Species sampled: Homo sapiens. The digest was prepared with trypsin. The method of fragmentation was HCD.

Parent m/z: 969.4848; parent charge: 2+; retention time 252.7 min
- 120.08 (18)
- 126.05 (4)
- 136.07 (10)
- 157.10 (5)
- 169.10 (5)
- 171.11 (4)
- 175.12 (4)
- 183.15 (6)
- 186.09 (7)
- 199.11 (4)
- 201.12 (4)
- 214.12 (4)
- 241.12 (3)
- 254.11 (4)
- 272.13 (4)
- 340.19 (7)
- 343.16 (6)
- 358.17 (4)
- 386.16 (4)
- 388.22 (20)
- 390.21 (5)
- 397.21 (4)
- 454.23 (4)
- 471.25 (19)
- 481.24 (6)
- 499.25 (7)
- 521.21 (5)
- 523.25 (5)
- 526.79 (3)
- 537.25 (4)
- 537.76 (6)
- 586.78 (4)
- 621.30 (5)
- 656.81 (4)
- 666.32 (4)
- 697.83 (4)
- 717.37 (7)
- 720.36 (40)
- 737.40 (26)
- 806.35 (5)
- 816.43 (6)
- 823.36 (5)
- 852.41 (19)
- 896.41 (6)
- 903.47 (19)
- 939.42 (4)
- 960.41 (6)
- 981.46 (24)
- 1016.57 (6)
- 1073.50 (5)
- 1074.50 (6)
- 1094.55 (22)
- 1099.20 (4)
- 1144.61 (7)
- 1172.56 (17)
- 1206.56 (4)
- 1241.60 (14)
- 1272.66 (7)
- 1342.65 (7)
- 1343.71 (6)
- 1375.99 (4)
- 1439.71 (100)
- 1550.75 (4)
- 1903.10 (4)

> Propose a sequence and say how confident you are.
{"DGVGGLPTFLEN[Deamidated]SFIGSAR": "99%"}

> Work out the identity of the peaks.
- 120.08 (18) immonium F
- 126.05 (4) ?
- 136.07 (10) ?
- 157.10 (5) internal GV
- 169.10 (5) ?
- 171.11 (4) internal GL
- 175.12 (4) y1
- 183.15 (6) ?
- 186.09 (7) ?
- 199.11 (4) internal PT
- 201.12 (4) ?
- 214.12 (4) internal GVG
- 241.12 (3) ?
- 254.11 (4) b3-H2O
- 272.13 (4) b3
- 340.19 (7) ?
- 343.16 (6) ?
- 358.17 (4) a5
- 386.16 (4) b5
- 388.22 (20) ?
- 390.21 (5) y4
- 397.21 (4) ?
- 454.23 (4) ?
- 471.25 (19) a6
- 481.24 (6) b6-H2O
- 499.25 (7) b6
- 521.21 (5) ?
- 523.25 (5) ?
- 526.79 (3) ?
- 537.25 (4) ?
- 537.76 (6) ?
- 586.78 (4) ?
- 621.30 (5) y11^2
- 656.81 (4) ?
- 666.32 (4) ?
- 697.83 (4) ?
- 717.37 (7) ?
- 720.36 (40) y13^2
- 737.40 (26) y7
- 806.35 (5) ?
- 816.43 (6) ?
- 823.36 (5) ?
- 852.41 (19) y8
- 896.41 (6) ?
- 903.47 (19) y18-NH3^2
- 939.42 (4) ?
- 960.41 (6) ?
- 981.46 (24) y9
- 1016.57 (6) ?
- 1073.50 (5) ?
- 1074.50 (6) ?
- 1094.55 (22) y10
- 1099.20 (4) ?
- 1144.61 (7) ?
- 1172.56 (17) ?
- 1206.56 (4) ?
- 1241.60 (14) y11
- 1272.66 (7) ?
- 1342.65 (7) y12
- 1343.71 (6) ?
- 1375.99 (4) ?
- 1439.71 (100) y13
- 1550.75 (4) ?
- 1903.10 (4) ?

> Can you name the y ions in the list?
y1, y4, y7, y8, y9, y10, y11, y12 and y13.

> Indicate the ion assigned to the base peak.
The peak at m/z 1439.71 is the ion y13, which here means the last 13 residues (PTFLENSFIGSAR), charge 1+.

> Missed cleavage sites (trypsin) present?
The peptide contains none.

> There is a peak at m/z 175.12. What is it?
m/z 175.12 is assigned as y1, that is, the last residue (R), charge 1+.